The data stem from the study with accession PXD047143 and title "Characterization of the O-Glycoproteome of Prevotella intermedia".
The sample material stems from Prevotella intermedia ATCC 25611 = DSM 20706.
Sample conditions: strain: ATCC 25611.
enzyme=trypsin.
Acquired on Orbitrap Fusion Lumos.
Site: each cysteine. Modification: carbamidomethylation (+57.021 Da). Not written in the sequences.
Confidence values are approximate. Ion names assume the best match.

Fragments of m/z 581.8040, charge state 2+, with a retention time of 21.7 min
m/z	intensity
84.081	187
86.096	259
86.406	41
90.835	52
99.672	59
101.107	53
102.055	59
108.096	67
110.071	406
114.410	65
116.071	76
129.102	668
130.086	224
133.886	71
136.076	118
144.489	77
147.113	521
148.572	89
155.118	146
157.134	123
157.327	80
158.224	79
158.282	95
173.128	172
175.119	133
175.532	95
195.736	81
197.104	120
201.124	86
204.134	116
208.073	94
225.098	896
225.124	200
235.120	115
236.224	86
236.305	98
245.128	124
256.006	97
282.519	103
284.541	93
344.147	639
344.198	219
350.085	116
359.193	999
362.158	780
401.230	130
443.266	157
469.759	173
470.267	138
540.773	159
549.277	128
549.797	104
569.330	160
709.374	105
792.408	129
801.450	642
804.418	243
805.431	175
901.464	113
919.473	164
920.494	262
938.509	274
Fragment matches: 147.113 -> y1 +K; 359.193 -> y3 +PD; 801.450 -> y7; 401.230 -> y7(2+); 938.509 -> y8 +H; 469.759 -> y8(2+); 225.098 -> b2 +SH; 362.158 -> b3 +H; 804.418 -> b7; 901.464 -> b8 +P; 129.102 -> y1-H2O; 130.086 -> y1-NH3; 920.494 -> y8-H2O; 344.147 -> b3-H2O; 197.104 -> a2; 235.120 -> HP internal; 245.128 -> PF internal; 344.198 -> PFV internal; 443.266 -> PFVV internal; 84.081 -> Imm-K-NH3; 101.107 -> Imm-K; 110.071 -> Imm-H
Assignment: SHHPFVVPDK - very strong
Explained intensity: 64%; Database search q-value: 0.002; Order not fixed by the main ion series: S1-H2, P4-V7